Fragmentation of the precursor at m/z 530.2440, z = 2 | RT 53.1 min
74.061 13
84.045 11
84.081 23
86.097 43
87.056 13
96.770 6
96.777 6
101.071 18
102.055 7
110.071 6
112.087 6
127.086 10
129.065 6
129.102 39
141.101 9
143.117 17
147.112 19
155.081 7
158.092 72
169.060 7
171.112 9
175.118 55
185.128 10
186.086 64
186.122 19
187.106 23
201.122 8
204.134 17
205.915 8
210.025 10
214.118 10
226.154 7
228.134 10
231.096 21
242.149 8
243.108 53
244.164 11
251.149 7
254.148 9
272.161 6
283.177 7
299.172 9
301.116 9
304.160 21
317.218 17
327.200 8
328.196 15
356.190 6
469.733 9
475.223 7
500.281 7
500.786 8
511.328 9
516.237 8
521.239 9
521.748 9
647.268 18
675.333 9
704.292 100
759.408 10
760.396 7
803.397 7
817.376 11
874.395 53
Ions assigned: 175.118 -> y1, 304.160 -> y2, 647.268 -> y6, 704.292 -> y7, 817.376 -> y8, 874.395 -> y9, 186.086 -> b2, 243.108 -> b3, 356.190 -> b4, 87.056 -> a1, 158.092 -> a2, 328.196 -> a4, 521.239 -> prec-H2O²⁺, 101.071 -> internal AG-CO, 129.065 -> internal AG, 143.117 -> internal GL-CO, 171.112 -> internal GL, 228.134 -> internal GLG, 242.149 -> internal AGL, 299.172 -> internal AGLG, 84.045 -> Imm-E-H2O, 86.097 -> Imm-L/I, 102.055 -> Imm-E, 112.087 -> Imm-R-NH3
Match: [Carbamidomethyl]-GAGLGGGNDER (low, 55%); alternatively [Carbamidomethyl]-GAGIGGGNDER (very low, 20%)
The I/L forms fit the peaks equally well.
Precursor neutral mass: 1058.473 Da

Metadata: Sample conditions: organism: Synechococcus; treatment: cyanophage infection. The digestion used trypsin. The peptide ions were fragmented by HCD; the mass spectrometer was Q Exactive.